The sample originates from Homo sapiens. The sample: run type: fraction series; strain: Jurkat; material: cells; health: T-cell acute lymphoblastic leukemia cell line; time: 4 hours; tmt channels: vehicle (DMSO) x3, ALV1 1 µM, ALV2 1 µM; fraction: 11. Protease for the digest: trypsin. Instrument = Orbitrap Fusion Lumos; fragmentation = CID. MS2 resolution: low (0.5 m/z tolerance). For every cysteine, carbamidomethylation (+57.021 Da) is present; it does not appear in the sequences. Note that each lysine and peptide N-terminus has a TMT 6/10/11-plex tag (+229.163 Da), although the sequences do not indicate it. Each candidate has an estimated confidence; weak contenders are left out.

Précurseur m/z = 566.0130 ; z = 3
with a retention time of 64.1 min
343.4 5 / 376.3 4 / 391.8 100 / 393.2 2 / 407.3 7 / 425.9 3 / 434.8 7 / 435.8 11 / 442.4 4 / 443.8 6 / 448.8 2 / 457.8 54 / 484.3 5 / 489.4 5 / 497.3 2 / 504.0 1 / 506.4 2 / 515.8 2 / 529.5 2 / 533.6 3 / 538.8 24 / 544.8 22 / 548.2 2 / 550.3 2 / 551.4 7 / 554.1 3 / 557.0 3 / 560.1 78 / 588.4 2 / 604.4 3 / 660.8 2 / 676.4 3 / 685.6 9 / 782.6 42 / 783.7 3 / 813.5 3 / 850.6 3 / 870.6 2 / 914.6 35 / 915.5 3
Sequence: SLVM(+15.99)HTPPVLK
P(correct): 99%
Also possible: none close
Modified residues: oxidation on M4 | Monoisotopic mass: 1695.0159 Da | Mass error: +0.8 ppm | Explained intensity: 75% | Neutral mass: 1695.017 Da
Fragment ions:
343.4 5 [y4++] / 376.3 4 [y1] / 391.8 100 [y5++] / 393.2 2 [unknown] / 407.3 7 [b5++] / 425.9 3 [unknown] / 434.8 7 [unknown] / 435.8 11 [unknown] / 442.4 4 [y6++] / 443.8 6 [unknown] / 448.8 2 [unknown] / 457.8 54 [b6++] / 484.3 5 [unknown] / 489.4 5 [y2] / 497.3 2 [unknown] / 504.0 1 [unknown] / 506.4 2 [b7++] / 515.8 2 [unknown] / 529.5 2 [unknown] / 533.6 3 [unknown] / 538.8 24 [unknown] / 544.8 22 [unknown] / 548.2 2 [unknown] / 550.3 2 [unknown] / 551.4 7 [unknown] / 554.1 3 [unknown] / 557.0 3 [unknown] / 560.1 78 [parent-H2O+++] / 588.4 2 [unknown] / 604.4 3 [b9++] / 660.8 2 [unknown] / 676.4 3 [b4] / 685.6 9 [y4] / 782.6 42 [y5] / 783.7 3 [y5 M+1] / 813.5 3 [b5] / 850.6 3 [unknown] / 870.6 2 [unknown] / 914.6 35 [b6] / 915.5 3 [b6 M+1]